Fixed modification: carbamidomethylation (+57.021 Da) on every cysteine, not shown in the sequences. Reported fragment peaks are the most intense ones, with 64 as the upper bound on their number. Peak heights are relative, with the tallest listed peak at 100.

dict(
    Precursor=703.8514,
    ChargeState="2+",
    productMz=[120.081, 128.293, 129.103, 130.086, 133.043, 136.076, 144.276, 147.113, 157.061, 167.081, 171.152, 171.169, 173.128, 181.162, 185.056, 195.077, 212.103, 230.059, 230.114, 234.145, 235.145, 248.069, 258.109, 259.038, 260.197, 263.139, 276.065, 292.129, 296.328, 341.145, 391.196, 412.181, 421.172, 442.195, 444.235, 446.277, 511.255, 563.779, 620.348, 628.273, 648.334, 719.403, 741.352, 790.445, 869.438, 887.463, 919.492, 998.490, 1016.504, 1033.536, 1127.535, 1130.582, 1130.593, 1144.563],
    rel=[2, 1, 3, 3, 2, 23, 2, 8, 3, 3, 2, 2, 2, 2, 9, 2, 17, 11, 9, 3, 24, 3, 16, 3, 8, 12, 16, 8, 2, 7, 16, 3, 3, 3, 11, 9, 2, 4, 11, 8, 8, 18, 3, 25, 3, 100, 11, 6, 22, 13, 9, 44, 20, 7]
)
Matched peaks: y1 at 147.113, y2 at 260.197, y3 at 446.277, y5 at 648.334, y8 at 887.463, y8^2+ at 444.235, y9 at 1016.504, y10 at 1144.563, b2 at 263.139, b3 at 391.196, y1-H2O at 129.103, y1-NH3 at 130.086, y9-H2O at 998.490, y10-NH3 at 1127.535, y10-H2O^2+ at 563.779, b7-H2O at 741.352, a2 at 235.145, internal AAS-H2O at 212.103, internal AAS at 230.114, internal QE at 258.109, internal YQ at 292.129, internal YQE at 421.172, internal PAASD at 442.195, internal PAASDW at 628.273, immonium Y at 136.076
Call: VYQEPAASDWLK (prob. 99%)
Mods: none | Formula: C65H95N15O20 | Precursor error: +0.3 ppm | Backbone bonds with an ion: 7 of 11 | Protein: Pyruvate kinase (LOC113500423, A0A7E5W8P4) | Position in protein: 478-489 | Protein's organism: Trichoplusia ni | Specificity: one end was not made by the enzyme | Order taken from the database: V1-Y2, P5-A7, S8-D9

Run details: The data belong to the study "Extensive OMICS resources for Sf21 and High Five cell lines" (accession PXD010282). Organisms in this study: Spodoptera frugiperda and Trichoplusia ni. Conditions of this sample: strain: High Five; material: cells; extract: tryptic peptides, high pH reversed-phase prefractionated; method: MaxQuant Andromeda peak list, HCD FTMS. The digest was prepared with trypsin. The software merged each recognised isotope cluster into one peak at charge 1.